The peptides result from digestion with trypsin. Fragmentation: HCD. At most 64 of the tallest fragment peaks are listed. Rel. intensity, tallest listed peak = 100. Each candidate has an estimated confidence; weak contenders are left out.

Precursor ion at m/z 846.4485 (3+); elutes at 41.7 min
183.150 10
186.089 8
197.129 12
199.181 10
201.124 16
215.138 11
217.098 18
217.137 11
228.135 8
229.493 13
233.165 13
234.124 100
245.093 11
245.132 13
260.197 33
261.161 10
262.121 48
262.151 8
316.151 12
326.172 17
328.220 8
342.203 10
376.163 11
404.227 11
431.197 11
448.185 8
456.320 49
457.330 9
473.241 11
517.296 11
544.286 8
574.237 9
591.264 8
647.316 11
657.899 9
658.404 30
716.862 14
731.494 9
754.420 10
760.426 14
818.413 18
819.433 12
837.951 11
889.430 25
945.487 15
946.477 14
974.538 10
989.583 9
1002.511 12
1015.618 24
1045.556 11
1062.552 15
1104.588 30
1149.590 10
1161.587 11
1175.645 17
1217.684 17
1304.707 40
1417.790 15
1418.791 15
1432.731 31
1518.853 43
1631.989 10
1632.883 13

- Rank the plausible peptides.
  NFNNTSDLITLSLDEEFKPVLK 99%

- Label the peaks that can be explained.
  197.129 internal-PV, 201.124 internal-LS, 215.138 internal-IT, 234.124 a2, 245.093 b2-NH3, 260.197 y2, 262.121 b2, 316.151 internal-SDL, 342.203 internal-DLI, 376.163 b3, 456.320 y4, 544.286 y9-NH3 2+, 574.237 b5-NH3, 591.264 b5, 731.494 y6, 989.583 y8, 1104.588 y9, 1217.684 y10, 1304.707 y11, 1417.790 y12, 1418.791 y12 isotope, 1518.853 y13

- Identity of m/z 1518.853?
  Ion y13 is the peak at m/z 1518.853: the last 13 residues (TLSLDEEFKPVLK), charge 1+.